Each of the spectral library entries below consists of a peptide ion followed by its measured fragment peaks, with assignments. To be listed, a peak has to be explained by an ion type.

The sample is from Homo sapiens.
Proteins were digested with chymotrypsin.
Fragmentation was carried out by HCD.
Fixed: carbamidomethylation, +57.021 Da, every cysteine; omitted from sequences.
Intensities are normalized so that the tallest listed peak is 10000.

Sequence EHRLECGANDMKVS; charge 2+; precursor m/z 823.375
<pre>
260.143, 1819 internal-MK
333.214, 1867 y3
464.255, 1183 y4
582.748, 3464 b10-H2O++
591.753, 7470 b10++
657.274, 1944 b11++
665.338, 1566 b5
712.316, 1658 b12-H2O++
721.321, 3675 b12++
758.855, 1380 y13++
761.850, 5392 b13-H2O++
770.855, 10000 b13++
814.371, 2378 p-H2O++
953.427, 1145 b8
1067.470, 1281 b9
1164.486, 1001 b10-H2O
1182.498, 8620 b10
1295.528, 1025 b11-H2O
1313.539, 6633 b11
</pre>
ID confidence: confident, 99%